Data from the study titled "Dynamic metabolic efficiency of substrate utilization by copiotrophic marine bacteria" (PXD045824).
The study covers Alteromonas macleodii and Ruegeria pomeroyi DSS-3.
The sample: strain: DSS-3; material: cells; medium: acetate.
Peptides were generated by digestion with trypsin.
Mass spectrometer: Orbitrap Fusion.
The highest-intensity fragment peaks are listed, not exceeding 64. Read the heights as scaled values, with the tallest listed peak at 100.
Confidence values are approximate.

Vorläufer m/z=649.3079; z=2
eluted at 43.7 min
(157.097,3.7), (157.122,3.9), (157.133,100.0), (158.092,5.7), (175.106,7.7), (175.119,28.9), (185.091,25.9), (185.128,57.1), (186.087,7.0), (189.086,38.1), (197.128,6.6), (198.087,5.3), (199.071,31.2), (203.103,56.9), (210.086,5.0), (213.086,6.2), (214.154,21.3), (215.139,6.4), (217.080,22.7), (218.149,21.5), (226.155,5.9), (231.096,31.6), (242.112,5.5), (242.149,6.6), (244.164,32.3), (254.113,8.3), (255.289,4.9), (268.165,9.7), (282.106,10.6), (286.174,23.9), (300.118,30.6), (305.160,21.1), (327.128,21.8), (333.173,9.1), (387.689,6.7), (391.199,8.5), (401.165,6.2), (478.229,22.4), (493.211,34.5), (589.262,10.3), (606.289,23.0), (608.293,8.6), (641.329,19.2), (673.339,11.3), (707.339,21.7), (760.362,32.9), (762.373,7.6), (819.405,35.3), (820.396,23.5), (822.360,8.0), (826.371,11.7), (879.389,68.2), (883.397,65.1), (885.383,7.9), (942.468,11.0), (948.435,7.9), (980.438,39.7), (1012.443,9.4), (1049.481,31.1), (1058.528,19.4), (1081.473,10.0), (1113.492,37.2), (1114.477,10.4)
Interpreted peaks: y2 +PK at 244.164; y3 +M(+15.99) at 391.199; y4 +S at 478.229; y5 +Q at 606.289; y7 +GY at 826.371; y8 +G at 883.397; y9 +E at 1012.443; y10 +T at 1113.492; b2 +AI at 185.128; b3 +T at 286.174; b8 at 820.396; y2-18 at 226.155; y5-17 at 589.262; y7-64 at 762.373; y9-64 at 948.435; y10-64 at 1049.481; b3-18 at 268.165; a2 at 157.133
What it could be:
1. AITEGGYQSM(+15.99)PK 99%
Theoretical neutral mass: 1296.6020 Da
Mass error: -0.6 ppm
Backbone bonds with an ion: 8 of 11
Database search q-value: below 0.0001
Species: Ruegeria pomeroyi
Observed mass: 1296.601 Da
Apparently also in the isolation window: DTTTGDTLC(+57.02)DAK (2+), giving b2 at 217.080; y2 at 218.149; y3 at 333.173; y6 at 707.339; y7 at 822.360; y8 at 879.389; y9 at 980.438; y10 at 1081.473